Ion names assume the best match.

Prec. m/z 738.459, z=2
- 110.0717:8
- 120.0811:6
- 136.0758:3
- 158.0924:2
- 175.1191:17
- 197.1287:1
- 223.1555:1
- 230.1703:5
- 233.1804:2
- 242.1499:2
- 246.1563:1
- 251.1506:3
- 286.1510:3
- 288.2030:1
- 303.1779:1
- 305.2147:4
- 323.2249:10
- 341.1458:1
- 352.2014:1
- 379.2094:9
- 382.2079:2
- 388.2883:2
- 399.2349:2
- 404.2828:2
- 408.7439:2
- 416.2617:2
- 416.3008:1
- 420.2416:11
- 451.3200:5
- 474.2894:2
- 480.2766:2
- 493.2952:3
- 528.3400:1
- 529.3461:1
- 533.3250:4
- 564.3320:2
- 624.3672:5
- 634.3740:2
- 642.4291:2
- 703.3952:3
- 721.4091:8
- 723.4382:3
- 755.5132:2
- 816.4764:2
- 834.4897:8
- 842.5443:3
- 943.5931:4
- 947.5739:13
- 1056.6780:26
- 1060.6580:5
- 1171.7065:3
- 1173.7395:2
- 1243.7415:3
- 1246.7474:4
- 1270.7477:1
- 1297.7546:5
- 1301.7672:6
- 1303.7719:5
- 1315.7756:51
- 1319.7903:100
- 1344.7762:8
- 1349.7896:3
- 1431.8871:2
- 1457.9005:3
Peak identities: y1-17 (158.0924), y1 (175.1191), y2-17 (286.1510), y2 (303.1779), cleaved tag (305.2147), y3-17 (399.2349), y3 (416.2617), b1 (420.2416), y4 (529.3461), b2 (533.3250), b3 (634.3740), y5 (642.4291), b4-18 (703.3952), b4 (721.4091), y6 (755.5132), b5-18 (816.4764), b5 (834.4897), y7 (842.5443), y8 (943.5931), b6 (947.5739), y9 (1056.6780), b7 (1060.6580), b8 (1173.7395)
Best match: (tmtpro)-DLTSILILQR
P(correct): 99%
Other contenders: -
Mods: a TMTpro tag on the N-terminus
Theoretical neutral mass: 1474.9044 Da
Share of listed intensity explained: 31%
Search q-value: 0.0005
Protein's organism: Python bivittatus

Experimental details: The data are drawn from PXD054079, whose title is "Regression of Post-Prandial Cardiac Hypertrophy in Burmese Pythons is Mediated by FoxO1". The sample derives from Python bivittatus. Enzyme used for proteolysis: trypsin. Analysis was carried out on Q Exactive HF-X. The peak lists were processed by MaxQuant, which moves fragments of known charge to their 1+ m/z.